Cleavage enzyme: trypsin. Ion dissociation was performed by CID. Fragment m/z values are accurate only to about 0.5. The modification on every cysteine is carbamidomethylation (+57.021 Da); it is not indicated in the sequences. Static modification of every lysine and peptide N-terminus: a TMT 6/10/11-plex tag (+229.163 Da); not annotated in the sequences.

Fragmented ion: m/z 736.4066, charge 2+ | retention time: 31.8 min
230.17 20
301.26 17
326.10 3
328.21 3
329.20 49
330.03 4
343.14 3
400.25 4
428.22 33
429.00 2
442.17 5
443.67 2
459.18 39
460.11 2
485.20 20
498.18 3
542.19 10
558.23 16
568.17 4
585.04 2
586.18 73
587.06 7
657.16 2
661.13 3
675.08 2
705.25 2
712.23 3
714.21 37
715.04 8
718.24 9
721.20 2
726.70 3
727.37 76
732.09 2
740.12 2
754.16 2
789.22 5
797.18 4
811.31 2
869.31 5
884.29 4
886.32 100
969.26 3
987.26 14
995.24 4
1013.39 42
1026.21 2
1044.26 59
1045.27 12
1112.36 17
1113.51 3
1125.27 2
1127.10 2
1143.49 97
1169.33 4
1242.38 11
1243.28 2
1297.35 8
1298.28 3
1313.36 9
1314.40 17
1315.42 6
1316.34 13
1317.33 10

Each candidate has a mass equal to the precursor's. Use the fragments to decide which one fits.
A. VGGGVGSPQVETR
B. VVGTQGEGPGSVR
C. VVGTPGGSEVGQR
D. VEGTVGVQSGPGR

Answer: C
Matched b and y ions per candidate: 4 for A, 11 for B, 20 for C and 6 for D.

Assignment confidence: 99%
Ions assigned: 886.32 [y9]; 1143.49 [y12]; 727.37 [prec-H2O^2+]; 586.18 [b4]; 1044.26 [y11]; 329.20 [b1]; 1013.39 [b9]; 459.18 [y4]; 428.22 [b2]; 485.20 [b3]; 1112.36 [b10]; 301.26 [a1]; 558.23 [a4]; 987.26 [y10]; 1045.27 [y11 13C]; 587.06 [b4 13C]; 442.17 [y4-NH3]; 789.22 [y8]; 869.31 [y9-NH3]; 1169.33 [b11]; 568.17 [b4-H2O]; 884.29 [b8]; 797.18 [b7]; 400.25 [a2]; 712.23 [a6]; 969.26 [y10-H2O]; 1113.51 [b10 13C]; 343.14 [y3-NH3]; 657.16 [y6-H2O]; 460.11 [y4 13C]; 740.12 [b6]; 675.08 [y6]